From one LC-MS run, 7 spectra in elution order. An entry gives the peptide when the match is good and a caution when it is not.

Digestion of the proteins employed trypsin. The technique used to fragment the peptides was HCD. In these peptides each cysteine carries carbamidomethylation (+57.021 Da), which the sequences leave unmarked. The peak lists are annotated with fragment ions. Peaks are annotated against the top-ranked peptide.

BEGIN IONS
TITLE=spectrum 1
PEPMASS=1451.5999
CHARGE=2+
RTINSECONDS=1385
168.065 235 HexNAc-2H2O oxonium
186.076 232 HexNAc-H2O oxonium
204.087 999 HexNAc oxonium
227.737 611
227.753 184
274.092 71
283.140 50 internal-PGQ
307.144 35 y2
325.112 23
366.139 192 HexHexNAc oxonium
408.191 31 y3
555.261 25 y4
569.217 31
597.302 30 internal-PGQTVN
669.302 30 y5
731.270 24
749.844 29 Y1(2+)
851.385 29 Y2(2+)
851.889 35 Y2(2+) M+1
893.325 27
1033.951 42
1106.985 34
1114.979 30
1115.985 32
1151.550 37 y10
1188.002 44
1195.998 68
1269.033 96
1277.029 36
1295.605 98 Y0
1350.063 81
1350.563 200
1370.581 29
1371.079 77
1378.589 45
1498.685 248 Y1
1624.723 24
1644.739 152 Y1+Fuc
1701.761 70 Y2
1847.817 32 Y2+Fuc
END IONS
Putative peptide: GSPGQTVNFTCK carrying about 1607 Da of N-glycan of unsettled composition (highly likely, 90%)

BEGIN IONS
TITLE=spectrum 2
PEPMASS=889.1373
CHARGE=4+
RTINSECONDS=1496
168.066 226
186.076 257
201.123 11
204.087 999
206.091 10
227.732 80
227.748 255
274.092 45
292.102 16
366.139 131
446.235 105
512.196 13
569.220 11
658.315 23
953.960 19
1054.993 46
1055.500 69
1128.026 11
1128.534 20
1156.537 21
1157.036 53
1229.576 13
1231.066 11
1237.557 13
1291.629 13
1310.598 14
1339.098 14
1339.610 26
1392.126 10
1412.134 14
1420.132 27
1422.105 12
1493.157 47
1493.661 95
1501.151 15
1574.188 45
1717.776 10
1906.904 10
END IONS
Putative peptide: unidentified

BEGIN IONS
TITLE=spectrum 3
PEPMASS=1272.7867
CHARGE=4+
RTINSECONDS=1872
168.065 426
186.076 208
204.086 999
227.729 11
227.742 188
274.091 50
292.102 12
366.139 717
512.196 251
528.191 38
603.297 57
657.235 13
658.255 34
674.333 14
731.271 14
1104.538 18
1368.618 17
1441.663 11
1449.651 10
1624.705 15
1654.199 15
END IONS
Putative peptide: not identified

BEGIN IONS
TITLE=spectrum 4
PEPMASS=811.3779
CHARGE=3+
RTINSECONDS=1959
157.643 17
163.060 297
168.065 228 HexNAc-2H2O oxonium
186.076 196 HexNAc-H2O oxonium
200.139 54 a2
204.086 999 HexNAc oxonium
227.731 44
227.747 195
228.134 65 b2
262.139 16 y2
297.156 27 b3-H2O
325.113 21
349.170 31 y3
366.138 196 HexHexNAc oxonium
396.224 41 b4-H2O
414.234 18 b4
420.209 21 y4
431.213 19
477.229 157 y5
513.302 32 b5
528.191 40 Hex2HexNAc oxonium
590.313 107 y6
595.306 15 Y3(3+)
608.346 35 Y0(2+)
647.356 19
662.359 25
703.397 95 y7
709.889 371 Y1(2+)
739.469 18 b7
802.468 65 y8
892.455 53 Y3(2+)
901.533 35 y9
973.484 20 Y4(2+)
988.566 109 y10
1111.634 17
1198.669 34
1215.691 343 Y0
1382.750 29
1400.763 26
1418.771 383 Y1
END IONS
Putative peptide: N[Glycan:HexNAc2Hex5]LSVVILGASDK (highly likely, 90%)
Share of listed intensity explained: 84%; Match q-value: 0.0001

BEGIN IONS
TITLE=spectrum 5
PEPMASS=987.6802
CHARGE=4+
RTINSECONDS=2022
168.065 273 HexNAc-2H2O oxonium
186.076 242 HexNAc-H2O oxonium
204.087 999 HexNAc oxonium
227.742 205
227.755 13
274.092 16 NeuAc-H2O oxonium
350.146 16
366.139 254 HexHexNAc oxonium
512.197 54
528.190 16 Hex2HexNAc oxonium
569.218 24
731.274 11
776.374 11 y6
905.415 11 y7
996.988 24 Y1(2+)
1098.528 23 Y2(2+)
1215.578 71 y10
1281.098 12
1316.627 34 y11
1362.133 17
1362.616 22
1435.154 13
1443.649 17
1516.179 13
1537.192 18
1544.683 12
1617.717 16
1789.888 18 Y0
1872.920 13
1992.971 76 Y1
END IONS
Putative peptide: FLNVTPNVEVNVECR, glycosylated (about 2158 Da of glycan, composition uncertain) (highly likely, 90%)

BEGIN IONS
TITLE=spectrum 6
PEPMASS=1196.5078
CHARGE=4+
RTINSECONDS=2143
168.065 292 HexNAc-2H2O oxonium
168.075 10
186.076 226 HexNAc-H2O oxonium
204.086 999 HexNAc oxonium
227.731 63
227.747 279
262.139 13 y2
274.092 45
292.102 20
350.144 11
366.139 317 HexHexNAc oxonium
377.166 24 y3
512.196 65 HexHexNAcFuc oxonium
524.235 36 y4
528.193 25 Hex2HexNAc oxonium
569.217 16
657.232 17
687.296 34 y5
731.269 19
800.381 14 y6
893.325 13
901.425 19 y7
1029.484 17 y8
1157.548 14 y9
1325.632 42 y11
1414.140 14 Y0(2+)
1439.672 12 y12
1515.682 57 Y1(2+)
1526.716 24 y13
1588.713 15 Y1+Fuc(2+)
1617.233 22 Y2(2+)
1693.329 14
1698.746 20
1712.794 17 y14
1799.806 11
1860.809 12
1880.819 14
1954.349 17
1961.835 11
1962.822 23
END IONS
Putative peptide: VDQNDNTSLQWSNPAQQTLYFDDK plus an N-glycan near 1956 Da; its composition is open (highly likely, 90%)

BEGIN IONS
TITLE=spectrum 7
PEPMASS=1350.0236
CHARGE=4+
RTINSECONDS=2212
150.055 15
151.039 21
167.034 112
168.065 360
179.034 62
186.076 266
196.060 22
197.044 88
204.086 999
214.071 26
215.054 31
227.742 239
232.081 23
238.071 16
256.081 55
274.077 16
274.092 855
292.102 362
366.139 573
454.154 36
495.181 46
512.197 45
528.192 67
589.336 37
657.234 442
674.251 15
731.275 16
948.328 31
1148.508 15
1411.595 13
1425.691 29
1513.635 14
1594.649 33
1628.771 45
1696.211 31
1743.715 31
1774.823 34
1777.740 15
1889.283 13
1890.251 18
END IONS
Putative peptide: none found